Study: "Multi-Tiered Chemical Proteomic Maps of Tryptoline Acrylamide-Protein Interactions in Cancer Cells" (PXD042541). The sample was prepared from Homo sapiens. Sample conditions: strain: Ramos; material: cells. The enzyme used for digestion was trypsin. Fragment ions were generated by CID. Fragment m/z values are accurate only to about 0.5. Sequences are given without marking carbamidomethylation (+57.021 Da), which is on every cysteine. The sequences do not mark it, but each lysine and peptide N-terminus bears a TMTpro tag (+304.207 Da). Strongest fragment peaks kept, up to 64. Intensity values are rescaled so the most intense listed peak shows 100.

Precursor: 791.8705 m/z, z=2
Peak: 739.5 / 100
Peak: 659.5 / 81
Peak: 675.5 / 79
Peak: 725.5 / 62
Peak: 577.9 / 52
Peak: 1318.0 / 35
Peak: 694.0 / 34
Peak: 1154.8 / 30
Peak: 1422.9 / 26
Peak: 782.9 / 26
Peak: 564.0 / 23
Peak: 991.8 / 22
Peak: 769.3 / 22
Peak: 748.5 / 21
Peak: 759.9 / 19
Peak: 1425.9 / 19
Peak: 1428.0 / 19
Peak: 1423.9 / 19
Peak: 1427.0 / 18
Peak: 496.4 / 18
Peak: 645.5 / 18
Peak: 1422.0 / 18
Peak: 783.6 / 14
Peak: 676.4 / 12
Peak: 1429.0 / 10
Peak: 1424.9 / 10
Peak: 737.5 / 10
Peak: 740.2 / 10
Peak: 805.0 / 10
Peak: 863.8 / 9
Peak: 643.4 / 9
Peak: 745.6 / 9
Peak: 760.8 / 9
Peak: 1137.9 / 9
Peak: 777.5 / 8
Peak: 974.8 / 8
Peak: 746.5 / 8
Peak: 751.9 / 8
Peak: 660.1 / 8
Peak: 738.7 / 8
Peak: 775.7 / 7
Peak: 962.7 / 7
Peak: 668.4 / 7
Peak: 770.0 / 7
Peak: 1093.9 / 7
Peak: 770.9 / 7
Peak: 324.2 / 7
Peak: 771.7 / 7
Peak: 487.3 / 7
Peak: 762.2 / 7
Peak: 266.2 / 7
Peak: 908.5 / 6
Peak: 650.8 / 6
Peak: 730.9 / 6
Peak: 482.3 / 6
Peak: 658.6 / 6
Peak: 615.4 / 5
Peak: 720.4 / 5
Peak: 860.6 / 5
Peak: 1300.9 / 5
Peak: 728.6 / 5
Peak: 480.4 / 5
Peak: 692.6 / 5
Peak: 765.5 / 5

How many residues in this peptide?
10 residues in total.

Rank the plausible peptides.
{"RVDGMQYYCS": "secure"}

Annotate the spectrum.
739.5 [b9(2+)]; 659.5 [b8(2+)]; 675.5 [b3]; 577.9 [b7(2+)]; 1318.0 [b8]; 1154.8 [b7]; 782.9 [p-18(2+)]; 991.8 [b6]; 496.4 [b6(2+)]; 676.4 [b3 13C]; 863.8 [b5]; 1137.9 [b7-17]; 974.8 [b6-17]; 266.2 [y2]; 908.5 [y7]; 658.6 [b3-17]; 720.4 [y5]; 1300.9 [b8-17]